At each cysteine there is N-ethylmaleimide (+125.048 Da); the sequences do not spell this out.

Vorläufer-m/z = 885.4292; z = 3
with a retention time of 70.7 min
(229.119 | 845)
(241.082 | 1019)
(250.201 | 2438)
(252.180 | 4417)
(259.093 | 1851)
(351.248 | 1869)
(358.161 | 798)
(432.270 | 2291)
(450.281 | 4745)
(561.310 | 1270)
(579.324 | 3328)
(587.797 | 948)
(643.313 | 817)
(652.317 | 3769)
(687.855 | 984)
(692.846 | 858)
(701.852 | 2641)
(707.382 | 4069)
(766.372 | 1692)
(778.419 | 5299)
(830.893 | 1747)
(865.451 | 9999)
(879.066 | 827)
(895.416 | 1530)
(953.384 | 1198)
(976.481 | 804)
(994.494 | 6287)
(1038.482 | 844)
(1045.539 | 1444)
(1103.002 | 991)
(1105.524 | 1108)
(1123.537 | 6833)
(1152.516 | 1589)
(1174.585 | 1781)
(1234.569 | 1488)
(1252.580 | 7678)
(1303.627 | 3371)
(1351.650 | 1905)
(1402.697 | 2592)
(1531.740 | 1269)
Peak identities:
ion	m/z
y2 +PK[+8.0142]	252.180
y4 +PT	450.281
y5 +E	579.324
y6 +Q	707.382
y7 +A	778.419
y8 +S	865.451
y9 +E	994.494
y10 +E	1123.537
y11 +E	1252.580
y12 +V	1351.650
y21(2+)	1152.516
b2 +IK[+8.0142]	250.201
b3 +T	351.248
b10	1045.539
b11 +E	1174.585
b11(2+)	587.797
b12 +E	1303.627
b12(2+)	652.317
b13 +V	1402.697
b13(2+)	701.852
b14 +E	1531.740
b14(2+)	766.372
b15(2+) +E	830.893
b16(2+) +E	895.416
b19(2+) +SAQ	1038.482
b20(2+) +E	1103.002
y4-18	432.270
y5-18	561.310
y9-18	976.481
y10-18	1105.524
y11-18	1234.569
b12-18(2+)	643.313
b13-18(2+)	692.846
EV internal	229.119
EE-18 internal	241.082
EE internal	259.093
EEV internal	358.161
First choice: IK[+8.0142]TPPQDDAAEEVEEESAQEPTPK[+8.0142]
Match probability: 99%
Close rivals: none close
Elemental formula: C99[13C]12H176N24[15N]4O46
Precursor error: +3.0 ppm
Intensity explained: 97%
Bond coverage: 14 of 23
Taxon: Drosophila melanogaster
Observed mass: 2653.266 Da

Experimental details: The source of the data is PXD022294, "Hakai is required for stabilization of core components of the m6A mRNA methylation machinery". The sample was taken from Drosophila melanogaster. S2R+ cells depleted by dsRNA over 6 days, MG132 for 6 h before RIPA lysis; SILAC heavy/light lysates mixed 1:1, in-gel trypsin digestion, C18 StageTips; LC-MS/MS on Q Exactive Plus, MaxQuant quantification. Sample conditions: strain: S2R+; material: cells; silac mix: Hakai knockdown (heavy) vs lacZ control knockdown (light), forward. Digest: trypsin. Instrument: Q Exactive Plus (fragmentation by HCD).